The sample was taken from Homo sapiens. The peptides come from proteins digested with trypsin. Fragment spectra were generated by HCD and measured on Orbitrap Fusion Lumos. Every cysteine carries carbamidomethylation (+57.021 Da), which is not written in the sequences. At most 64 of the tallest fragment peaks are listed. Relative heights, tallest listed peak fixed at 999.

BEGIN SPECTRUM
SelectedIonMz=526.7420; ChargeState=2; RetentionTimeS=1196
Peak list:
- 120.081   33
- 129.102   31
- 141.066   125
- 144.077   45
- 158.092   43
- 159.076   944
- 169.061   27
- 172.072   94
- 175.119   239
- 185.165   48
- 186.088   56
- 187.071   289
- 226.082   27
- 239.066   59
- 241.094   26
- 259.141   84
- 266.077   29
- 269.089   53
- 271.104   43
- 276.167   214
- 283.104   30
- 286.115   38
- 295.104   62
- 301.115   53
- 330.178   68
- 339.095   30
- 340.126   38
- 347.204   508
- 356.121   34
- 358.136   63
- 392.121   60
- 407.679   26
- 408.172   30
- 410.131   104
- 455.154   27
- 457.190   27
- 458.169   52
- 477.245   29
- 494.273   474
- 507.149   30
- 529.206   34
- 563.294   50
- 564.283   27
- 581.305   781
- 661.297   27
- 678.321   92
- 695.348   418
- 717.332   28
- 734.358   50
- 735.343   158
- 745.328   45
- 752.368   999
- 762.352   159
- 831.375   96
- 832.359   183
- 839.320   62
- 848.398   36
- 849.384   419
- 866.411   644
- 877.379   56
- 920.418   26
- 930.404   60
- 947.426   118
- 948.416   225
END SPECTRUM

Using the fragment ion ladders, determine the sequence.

The precursor is at m/z 526.7420, its charge is 2+, and its neutral mass is 1051.469 Da.

With water plus a proton (19.018) as the starting point, the y ladder from the C-terminus reads:
y1 175.119: +156.101 = R
y2 276.167: +101.048 = T
y3 347.204: +71.037 = A
y4 494.273: +147.069 = F
y5 581.305: +87.032 = S
y6 695.348: +114.043 = N
y7 752.368: +57.020 = G
y8 866.411: +114.043 = N
Delta (MH+ - last y): 186.07 = tentatively W, or A + D, or E + G, order unknown

b ions read from the N-terminal end; the starting point is a proton (1.007):
b 187.071: +186.064 = tentatively W, or A + D, or E + G, order unknown
b 301.115: +114.044 = N
b 358.136: +57.021 = G

Partial sequence: (186.064 Da)NGNSFATR.

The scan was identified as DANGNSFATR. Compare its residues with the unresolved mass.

186.064: DA, 186.064 by calculation
Total: 1051.468 Da calculated, 1051.469 Da from the precursor.

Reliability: very high, 99%
Fragment ions: 120.08 -> immonium F, 144.08 -> NG-CO internal, 158.09 -> y1-NH3, 159.08 -> a2, 169.06 -> b2-H2O, 172.07 -> NG internal, 175.12 -> y1, 186.09 -> AN internal, 187.07 -> b2, 259.14 -> y2-NH3, 276.17 -> y2, 283.10 -> b3-H2O, 286.12 -> NGN internal, 301.12 -> b3, 330.18 -> y3-NH3, 340.13 -> b4-H2O, 347.20 -> y3, 358.14 -> b4, 455.15 -> b5-NH3, 477.25 -> y4-NH3, 494.27 -> y4, 563.29 -> y5-H2O, 564.28 -> y5-NH3, 581.31 -> y5, 678.32 -> y6-NH3, 695.35 -> y6, 734.36 -> y7-H2O, 735.34 -> y7-NH3, 752.37 -> y7, 848.40 -> y8-H2O, 849.38 -> y8-NH3, 866.41 -> y8, 920.42 -> y9-NH3